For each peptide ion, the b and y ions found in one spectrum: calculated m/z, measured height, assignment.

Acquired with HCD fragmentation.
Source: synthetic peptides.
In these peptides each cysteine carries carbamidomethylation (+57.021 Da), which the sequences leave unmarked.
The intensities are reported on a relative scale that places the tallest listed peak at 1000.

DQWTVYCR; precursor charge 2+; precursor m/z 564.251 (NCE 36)
[175.119, 180][y(1)]  [244.093, 630][b(2)]  [335.150, 130][y(2)]  [430.172, 40][b(3)]  [498.213, 500][y(3)]
[531.220, 30][b(4)]  [597.281, 490][y(4)]  [698.329, 1000][y(5)]  [884.408, 930][y(6)]

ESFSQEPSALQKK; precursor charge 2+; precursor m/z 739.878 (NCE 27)
[147.113, 60][y(1)]  [217.082, 70][b(2)]  [275.208, 90][y(2)]  [364.150, 50][b(3)]  [386.240, 40][y(7)++]
[403.266, 90][y(3)]  [451.182, 40][b(4)]  [514.790, 20][y(9)++]  [516.350, 70][y(4)]  [558.306, 140][y(10)++]
[579.241, 60][b(5)]  [587.388, 30][y(5)]  [631.841, 260][y(11)++]  [674.420, 40][y(6)]  [675.357, 110][y(12)++]
[708.284, 100][b(6)]  [771.472, 1000][y(7)]  [900.515, 310][y(8)]  [963.405, 10][b(9)]  [1028.573, 130][y(9)]
[1076.490, 30][b(10)]  [1115.605, 240][y(10)]  [1204.548, 20][b(11)]  [1262.674, 40][y(11)]  [1332.643, 20][b(12)]

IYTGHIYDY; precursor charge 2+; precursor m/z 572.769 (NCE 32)
[182.081, 500][y(1)]  [277.155, 250][b(2)]  [297.108, 270][y(2)]  [572.283, 1000][b(5)]  [685.367, 220][b(6)]
[710.314, 140][y(5)]  [767.336, 120][y(6)]  [848.430, 70][b(7)]  [868.384, 470][y(7)]  [963.457, 170][b(8)]
[1031.447, 290][y(8)]

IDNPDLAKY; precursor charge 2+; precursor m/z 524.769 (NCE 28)
[182.081, 330][y(1)]  [229.118, 1000][b(2)]  [310.176, 350][y(2)]  [343.161, 370][b(3)]  [353.692, 230][y(6)++]
[381.213, 190][y(3)]  [410.714, 250][y(7)++]  [440.214, 90][b(4)]  [494.297, 150][y(4)]  [555.241, 80][b(5)]
[668.325, 30][b(6)]  [706.377, 810][y(6)]  [739.362, 60][b(7)]  [820.420, 530][y(7)]  [935.447, 580][y(8)]

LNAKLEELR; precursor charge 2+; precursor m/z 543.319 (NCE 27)
[175.119, 140][y(1)]  [228.134, 510][b(2)]  [288.203, 570][y(2)]  [299.171, 250][b(3)]  [394.237, 170][y(6)++]
[417.246, 120][y(3)]  [427.266, 60][b(4)]  [429.756, 530][y(7)++]  [486.777, 820][y(8)++]  [540.350, 150][b(5)]
[546.288, 440][y(4)]  [659.372, 1000][y(5)]  [669.393, 60][b(6)]  [787.467, 450][y(6)]  [798.436, 240][b(7)]
[858.504, 600][y(7)]  [911.520, 30][b(8)]  [972.547, 60][y(8)]

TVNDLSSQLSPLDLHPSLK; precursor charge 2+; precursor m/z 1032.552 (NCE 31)
[147.113, 94][y(1)]  [201.123, 377][b(2)]  [260.197, 132][y(2)]  [315.166, 170][b(3)]  [347.229, 151][y(3)]
[430.193, 679][b(4)]  [444.282, 1000][y(4)]  [543.277, 113][b(5)]  [581.341, 245][y(5)]  [630.309, 113][b(6)]
[694.425, 321][y(6)]  [809.452, 151][y(7)]  [845.400, 94][b(8)]  [958.484, 94][b(9)]  [1019.588, 755][y(9)]
[1045.516, 94][b(10)]  [1106.620, 792][y(10)]  [1219.704, 358][y(11)]  [1347.763, 151][y(12)]  [1434.795, 302][y(13)]
[1521.827, 396][y(14)]

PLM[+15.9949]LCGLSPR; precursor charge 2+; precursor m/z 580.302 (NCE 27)
[175.119, 30][y(1)]  [211.144, 500][b(2)]  [272.172, 210][y(2)]  [358.180, 650][b(3)]  [359.204, 290][y(3)]
[471.264, 190][b(4)]  [472.288, 60][y(4)]  [475.233, 210][y(8)++]  [529.309, 420][y(5)]  [531.775, 310][y(9)++]
[631.294, 100][b(5)]  [688.316, 20][b(6)]  [689.340, 710][y(6)]  [801.400, 90][b(7)]  [802.424, 910][y(7)]
[888.432, 80][b(8)]  [949.459, 1000][y(8)]  [1062.543, 220][y(9)]

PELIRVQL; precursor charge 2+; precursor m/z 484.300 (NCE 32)
[132.102, 40][y(1)]  [227.103, 470][b(2)]  [260.160, 20][y(2)]  [305.190, 40][b(5)++]  [340.187, 120][b(3)]
[354.724, 20][b(6)++]  [359.229, 10][y(3)]  [418.753, 110][b(7)++]  [453.271, 10][b(4)]  [515.330, 160][y(4)]
[609.372, 60][b(5)]  [628.414, 400][y(5)]  [708.440, 40][b(6)]  [741.498, 1000][y(6)]  [836.499, 40][b(7)]
[870.541, 900][y(7)]

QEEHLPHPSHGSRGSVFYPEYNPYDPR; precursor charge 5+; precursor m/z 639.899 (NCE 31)
[175.119, 50][y(1)]  [258.108, 20][b(2)]  [272.172, 1000][y(2)]  [324.161, 100][y(5)++]  [381.182, 10][y(6)++]
[387.199, 20][y(3)]  [550.262, 40][y(4)]  [579.280, 30][b(16)+++]  [628.303, 110][b(17)+++]  [637.294, 50][b(5)]
[647.315, 360][y(5)]  [682.657, 140][b(18)+++]  [743.343, 30][y(19)+++]  [758.023, 80][b(20)+++]  [761.358, 80][y(6)]
[818.882, 20][b(15)++]  [868.417, 30][b(16)++]  [871.406, 30][b(7)]  [924.421, 40][y(7)]  [941.951, 90][b(17)++]
[1002.466, 10][y(17)++]  [1023.482, 90][b(18)++]  [1136.530, 50][b(20)++]

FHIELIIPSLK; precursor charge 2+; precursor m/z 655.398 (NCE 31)
[147.113, 60][y(1)]  [260.197, 60][y(2)]  [285.135, 1000][b(2)]  [347.229, 40][y(3)]  [398.219, 270][b(3)]
[444.282, 690][y(4)]  [527.261, 90][b(4)]  [557.366, 110][y(5)]  [581.863, 270][y(10)++]  [640.345, 120][b(5)]
[670.450, 70][y(6)]  [753.429, 140][b(6)]  [783.534, 70][y(7)]  [866.513, 70][b(7)]  [912.576, 200][y(8)]
[1025.661, 270][y(9)]